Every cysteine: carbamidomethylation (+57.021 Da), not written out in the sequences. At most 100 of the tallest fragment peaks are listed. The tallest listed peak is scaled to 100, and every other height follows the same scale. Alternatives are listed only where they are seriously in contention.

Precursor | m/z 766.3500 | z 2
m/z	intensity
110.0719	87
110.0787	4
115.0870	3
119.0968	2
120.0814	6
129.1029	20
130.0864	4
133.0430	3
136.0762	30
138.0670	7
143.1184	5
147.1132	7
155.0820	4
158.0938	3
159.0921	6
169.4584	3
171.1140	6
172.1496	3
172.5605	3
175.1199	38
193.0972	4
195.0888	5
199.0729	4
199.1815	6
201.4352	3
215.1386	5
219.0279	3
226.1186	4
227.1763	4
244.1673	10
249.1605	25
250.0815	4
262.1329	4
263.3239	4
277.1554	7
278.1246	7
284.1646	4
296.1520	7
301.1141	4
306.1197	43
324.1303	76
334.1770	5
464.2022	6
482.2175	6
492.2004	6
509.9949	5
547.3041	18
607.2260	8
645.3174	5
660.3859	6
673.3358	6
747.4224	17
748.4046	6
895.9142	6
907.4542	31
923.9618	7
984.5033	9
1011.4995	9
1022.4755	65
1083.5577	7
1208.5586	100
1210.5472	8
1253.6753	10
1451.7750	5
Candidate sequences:
1. EGHWDCSICLVR (90%)
Modified residues: only the fixed ones
Calculated mass: 1530.6708 Da
Precursor mass error: +9.6 ppm
Bond coverage: 7 of 11
From protein: E3 SUMO-protein ligase RanBP2 (RANBP2, P49792)
Protein positions: 1416-1427
Observed mass: 1530.685 Da
Identified fragments: imm. H at 110.0719; imm. C(cam) at 133.0430; y1-NH3 at 158.0938; imm. W at 159.0921; y1 at 175.1199; int GH at 195.0888; b3-H2O at 306.1197; b3 at 324.1303; b4-H2O at 492.2004; y4 at 547.3041; b5-H2O at 607.2260; y5 at 660.3859; y6 at 747.4224; y7 at 907.4542; y8 at 1022.4755; y9 at 1208.5586

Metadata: The sample originates from Homo sapiens. Sample details: strain: HEK293T; material: cells; method: Q Exactive, data-dependent MS/MS. Enzyme: trypsin. Fragmentation | HCD.